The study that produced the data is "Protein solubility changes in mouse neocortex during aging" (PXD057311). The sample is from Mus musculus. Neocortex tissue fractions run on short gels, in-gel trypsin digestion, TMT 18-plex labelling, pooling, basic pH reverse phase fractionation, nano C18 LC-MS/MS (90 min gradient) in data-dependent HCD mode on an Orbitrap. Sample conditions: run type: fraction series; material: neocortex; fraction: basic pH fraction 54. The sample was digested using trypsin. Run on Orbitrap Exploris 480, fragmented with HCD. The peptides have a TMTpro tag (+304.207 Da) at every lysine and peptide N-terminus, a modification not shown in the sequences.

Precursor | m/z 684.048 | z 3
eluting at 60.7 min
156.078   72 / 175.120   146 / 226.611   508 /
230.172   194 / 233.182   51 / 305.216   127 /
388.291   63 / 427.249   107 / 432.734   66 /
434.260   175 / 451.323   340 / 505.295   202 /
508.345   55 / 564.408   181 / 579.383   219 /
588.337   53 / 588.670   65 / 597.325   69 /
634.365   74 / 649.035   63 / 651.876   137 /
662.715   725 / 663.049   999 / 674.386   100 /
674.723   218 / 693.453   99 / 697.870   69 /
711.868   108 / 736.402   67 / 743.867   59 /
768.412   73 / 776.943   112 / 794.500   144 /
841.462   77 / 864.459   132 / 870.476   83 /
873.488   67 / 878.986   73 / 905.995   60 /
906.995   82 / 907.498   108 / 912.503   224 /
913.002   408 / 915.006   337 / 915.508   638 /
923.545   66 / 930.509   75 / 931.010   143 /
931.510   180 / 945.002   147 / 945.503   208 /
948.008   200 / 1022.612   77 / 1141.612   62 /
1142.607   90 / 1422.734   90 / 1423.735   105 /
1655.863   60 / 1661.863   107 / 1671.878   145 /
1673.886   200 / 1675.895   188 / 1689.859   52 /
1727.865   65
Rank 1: EYRQM[+15.9949]VETELK 0.90
Modifications: oxidation on M5; Calculated mass: 2049.1062 Da; Explained intensity: 34%; Bond coverage: 8 of 10; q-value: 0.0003; From protein: 14-3-3 protein epsilon (Ywhae, P62259); Species: Mus musculus; Neutral mass: 2049.122 Da
What each peak is:
156.078   72 "?" / 175.120   146 "?" / 226.611   508 "?" /
230.172   194 "?" / 233.182   51 "?" / 305.216   127 "cleaved tag" /
388.291   63 "?" / 427.249   107 "?" / 432.734   66 "b4-NH3++" /
434.260   175 "b1+" / 451.323   340 "y1+" / 505.295   202 "?" /
508.345   55 "?" / 564.408   181 "y2+" / 579.383   219 "?" /
588.337   53 "?" / 588.670   65 "?" / 597.325   69 "b2+" /
634.365   74 "?" / 649.035   63 "?" / 651.876   137 "?" /
662.715   725 "p-CH4SO+++" / 663.049   999 "p-CH4SO+++ isotope" / 674.386   100 "?" /
674.723   218 "?" / 693.453   99 "y3+" / 697.870   69 "?" /
711.868   108 "?" / 736.402   67 "b3-NH3+" / 743.867   59 "b9++" /
768.412   73 "?" / 776.943   112 "?" / 794.500   144 "y4+" /
841.462   77 "?" / 864.459   132 "b4-NH3+" / 870.476   83 "?" /
873.488   67 "?" / 878.986   73 "?" / 905.995   60 "?" /
906.995   82 "?" / 907.498   108 "?" / 912.503   224 "?" /
913.002   408 "?" / 915.006   337 "?" / 915.508   638 "?" /
923.545   66 "y5+" / 930.509   75 "?" / 931.010   143 "?" /
931.510   180 "?" / 945.002   147 "?" / 945.503   208 "?" /
948.008   200 "?" / 1022.612   77 "y6+" / 1141.612   62 "?" /
1142.607   90 "?" / 1422.734   90 "b9-CH4SO+" / 1423.735   105 "b9-CH4SO+ isotope" /
1655.863   60 "?" / 1661.863   107 "?" / 1671.878   145 "?" /
1673.886   200 "?" / 1675.895   188 "?" / 1689.859   52 "?" /
1727.865   65 "?"